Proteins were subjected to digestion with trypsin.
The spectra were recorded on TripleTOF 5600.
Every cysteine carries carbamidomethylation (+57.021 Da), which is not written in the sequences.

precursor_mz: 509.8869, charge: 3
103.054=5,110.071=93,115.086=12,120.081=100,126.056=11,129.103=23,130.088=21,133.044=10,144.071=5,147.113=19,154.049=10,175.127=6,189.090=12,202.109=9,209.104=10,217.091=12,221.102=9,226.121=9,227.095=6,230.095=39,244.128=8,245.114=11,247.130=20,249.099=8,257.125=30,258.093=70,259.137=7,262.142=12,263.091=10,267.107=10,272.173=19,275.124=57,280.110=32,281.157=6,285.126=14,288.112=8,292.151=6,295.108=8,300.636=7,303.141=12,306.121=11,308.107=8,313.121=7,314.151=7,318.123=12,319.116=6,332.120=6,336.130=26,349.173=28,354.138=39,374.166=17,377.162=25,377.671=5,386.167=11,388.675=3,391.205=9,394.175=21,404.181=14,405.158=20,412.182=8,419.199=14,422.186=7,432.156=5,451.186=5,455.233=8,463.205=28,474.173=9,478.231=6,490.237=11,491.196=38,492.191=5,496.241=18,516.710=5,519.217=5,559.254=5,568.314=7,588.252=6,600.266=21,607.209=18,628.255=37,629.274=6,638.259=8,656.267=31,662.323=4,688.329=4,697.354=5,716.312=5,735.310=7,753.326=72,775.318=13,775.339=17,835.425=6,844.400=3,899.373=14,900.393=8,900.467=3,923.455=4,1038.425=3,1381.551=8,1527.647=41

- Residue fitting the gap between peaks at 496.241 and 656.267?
  The match is cysteine (C) with carbamidomethylation: gap 160.026, residue mass 160.031.

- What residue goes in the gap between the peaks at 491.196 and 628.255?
  The gap amounts to 137.059; the matching residue is histidine (H) at residue mass 137.059.

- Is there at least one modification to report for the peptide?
  Yes, it carries deamidation on Q2.

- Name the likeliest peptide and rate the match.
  {"SQ[Deamidated]HHHFPCFSDK": "high"}

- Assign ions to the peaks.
  y1 at 147.113 | y2 at 262.142 | y3 at 349.173 | y4 at 496.241 | y5 at 656.267 | y6 at 753.326 | y6++ at 377.162 | y7 at 900.393 | b3 at 354.138 | b4 at 491.196 | b5 at 628.255 | b6 at 775.318 | b8++ at 516.710 | b11 at 1381.551 | y1-H2O at 129.103 | y1-NH3 at 130.088 | y2-H2O at 244.128 | y2-NH3 at 245.114 | y4-H2O at 478.231 | y5-H2O at 638.259 | y6-H2O at 735.310 | b3-H2O at 336.130 | b4-NH3 at 474.173 | b5-NH3++ at 306.121 | a2 at 189.090 | a4 at 463.205 | a5 at 600.266 | p at 1527.647 | int. HH-CO at 247.130 | int. Q[Deamidated]H at 267.107 | int. HH at 275.124 | int. CF-CO at 280.110 | int. CF at 308.107 | int. FPC at 405.158 | int. HHH at 412.182 | int. PCFS at 492.191 | int. HHHF at 559.254 | H immonium at 110.071 | F immonium at 120.081 | C(cam) immonium at 133.044

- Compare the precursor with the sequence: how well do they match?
  The deviation from the calculated m/z of 509.8860 is +1.8 ppm.